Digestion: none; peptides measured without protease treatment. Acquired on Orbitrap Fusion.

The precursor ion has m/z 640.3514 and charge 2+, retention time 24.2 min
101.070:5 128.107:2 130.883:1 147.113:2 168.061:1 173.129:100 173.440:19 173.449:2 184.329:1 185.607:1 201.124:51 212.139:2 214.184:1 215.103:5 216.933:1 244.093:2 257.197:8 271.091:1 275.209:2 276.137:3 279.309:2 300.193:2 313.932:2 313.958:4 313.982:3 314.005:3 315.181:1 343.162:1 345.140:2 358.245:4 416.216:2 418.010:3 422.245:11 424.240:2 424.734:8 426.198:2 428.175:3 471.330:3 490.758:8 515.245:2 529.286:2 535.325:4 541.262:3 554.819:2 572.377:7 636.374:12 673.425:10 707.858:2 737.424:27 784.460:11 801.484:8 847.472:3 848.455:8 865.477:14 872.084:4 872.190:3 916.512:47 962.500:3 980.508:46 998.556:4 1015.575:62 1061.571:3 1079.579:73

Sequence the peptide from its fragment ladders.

Precursor m/z = 640.3514, charge = 2+, neutral mass = 1278.688 Da.

Here is the y series, read from the C-terminus and starting from water plus a proton (19.018):
y1 147.113: +128.095 = K
y2 275.209: +128.096 = K
y3 422.245: +147.036 = M(+15.99)
y4 535.325: +113.080 = L/I
y5 636.374: +101.049 = T
y6 737.424: +101.050 = T
y7 865.477: +128.053 = Q
y8 980.508: +115.031 = D
y9 1079.579: +99.071 = V
End of the y ladder to MH+: 200.12 = a gap consistent with L/I + S, or T + V

Series: b; read from: N-terminus; start: a proton (1.007):
b2 201.124: +200.117 = a gap consistent with L/I + S, or T + V
b3 300.193: +99.069 = V

From these steps alone: (200.117 Da)VDQTTLM(ox)KK. I and L are not distinguished.

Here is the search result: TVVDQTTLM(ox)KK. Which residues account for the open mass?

TV weighs 200.116, for the gap of 200.117.
Its calculated mass is 1278.685 Da, and the precursor gives 1278.688.

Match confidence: secure
Assignments:
a(2) 173.129
y(9) 1079.579
y(9)-CH4SO 1015.575
b(2) 201.124
y(8)-CH4SO 916.512
y(8) 980.508
y(6) 737.424
y(7) 865.477
y(5) 636.374
y(3) 422.245
y(6)-CH4SO 673.425
y(7)-NH3²⁺ 424.734
y(7)-CH4SO 801.484
y(2)-H2O 257.197
y(8)²⁺ 490.758
y(7)-NH3 848.455
y(5)-CH4SO 572.377
internal VD 215.103
imm. Q 101.070
y(3)-CH4SO 358.245
y(4) 535.325
y(7)-H2O 847.472
internal M(ox)K 276.137
y(8)-H2O 962.500
y(9)-H2O 1061.571
y(4)-CH4SO 471.330
y(1) 147.113
b(3) 300.193
internal DQ 244.093
y(7)-H2O²⁺ 424.240
y(2) 275.209
internal DQT 345.140
internal VDQ 343.162